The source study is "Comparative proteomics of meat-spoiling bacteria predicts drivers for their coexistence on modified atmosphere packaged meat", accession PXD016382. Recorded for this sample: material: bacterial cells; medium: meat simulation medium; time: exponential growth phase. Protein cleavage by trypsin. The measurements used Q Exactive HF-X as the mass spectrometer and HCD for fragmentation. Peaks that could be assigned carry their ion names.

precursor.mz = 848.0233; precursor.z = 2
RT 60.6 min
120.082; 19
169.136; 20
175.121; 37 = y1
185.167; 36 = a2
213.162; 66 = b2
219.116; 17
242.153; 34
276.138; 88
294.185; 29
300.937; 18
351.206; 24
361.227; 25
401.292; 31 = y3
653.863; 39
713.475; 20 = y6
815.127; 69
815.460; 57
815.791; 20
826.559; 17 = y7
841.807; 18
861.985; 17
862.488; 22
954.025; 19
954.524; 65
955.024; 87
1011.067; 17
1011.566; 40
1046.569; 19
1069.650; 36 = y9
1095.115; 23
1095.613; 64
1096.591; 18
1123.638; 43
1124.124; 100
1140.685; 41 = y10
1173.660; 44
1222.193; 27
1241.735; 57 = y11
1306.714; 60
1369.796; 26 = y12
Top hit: IVIQTANELQAILIR (confidence 99%)
Precursor error: +13.6 ppm; Explained intensity: 24%; Bond coverage: 9 of 14; Observed mass: 1694.032 Da